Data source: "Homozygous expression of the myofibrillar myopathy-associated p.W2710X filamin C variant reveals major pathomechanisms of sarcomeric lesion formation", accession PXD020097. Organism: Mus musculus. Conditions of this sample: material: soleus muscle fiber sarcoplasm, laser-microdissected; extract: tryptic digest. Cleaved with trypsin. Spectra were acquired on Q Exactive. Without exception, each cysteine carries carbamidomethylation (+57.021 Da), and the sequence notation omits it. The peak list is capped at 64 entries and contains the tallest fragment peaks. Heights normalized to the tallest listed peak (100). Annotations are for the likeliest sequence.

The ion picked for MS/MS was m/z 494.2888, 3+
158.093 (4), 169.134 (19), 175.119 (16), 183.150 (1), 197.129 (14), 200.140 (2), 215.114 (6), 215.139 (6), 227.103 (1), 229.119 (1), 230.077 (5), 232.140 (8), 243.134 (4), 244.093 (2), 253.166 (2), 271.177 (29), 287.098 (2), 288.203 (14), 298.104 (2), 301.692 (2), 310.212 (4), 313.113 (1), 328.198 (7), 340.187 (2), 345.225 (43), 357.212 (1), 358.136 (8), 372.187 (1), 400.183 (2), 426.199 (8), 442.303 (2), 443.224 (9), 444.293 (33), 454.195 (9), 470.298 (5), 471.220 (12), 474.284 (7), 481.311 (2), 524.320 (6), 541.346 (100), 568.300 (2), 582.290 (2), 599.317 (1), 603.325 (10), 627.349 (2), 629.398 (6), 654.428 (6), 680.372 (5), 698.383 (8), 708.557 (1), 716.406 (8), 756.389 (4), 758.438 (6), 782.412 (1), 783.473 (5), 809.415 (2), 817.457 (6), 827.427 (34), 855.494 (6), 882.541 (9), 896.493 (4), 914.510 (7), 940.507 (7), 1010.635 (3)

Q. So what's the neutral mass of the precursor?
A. A neutral mass of 1479.845 Da follows from (m/z − 1.00728) × 3.

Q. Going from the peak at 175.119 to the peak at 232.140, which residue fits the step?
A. A difference of 57.021 is observed; it matches glycine (G), residue mass 57.021.

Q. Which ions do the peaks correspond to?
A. {"y1 +R": 175.119, "y2 +G": 232.140, "y3 +L": 345.225, "y4 +V": 444.293, "y5 +P": 541.346, "y5^2": 271.177, "y6 +I": 654.428, "y7 +E": 783.473, "y8 +V": 882.541, "y9 +K": 1010.635, "b3 +AGD": 244.093, "b4 +N": 358.136, "b5 +I": 471.220, "b6 +K": 599.317, "b7 +V": 698.383, "b8 +E": 827.427, "b9 +I": 940.507, "y1-NH3": 158.093, "y2-NH3": 215.114, "y3-NH3": 328.198, "y5-NH3": 524.320, "b5-NH3": 454.195, "b6-NH3": 582.290, "b7-H2O": 680.372, "b8-H2O": 809.415, "a5": 443.224, "int. PV-CO": 169.134, "int. PV": 197.129, "int. EI-CO": 215.139, "int. VE": 229.119, "int. DN": 230.077, "int. EI": 243.134, "int. GDN": 287.098, "int. IPV": 310.212, "int. EIP": 340.187, "int. KVE": 357.212, "int. GDNI": 400.183, "int. IKVE": 470.298}

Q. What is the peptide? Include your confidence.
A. AGDNIKVEIPVLGR
Estimated confidence: very high, 99%
Lower-ranked matches: nothing close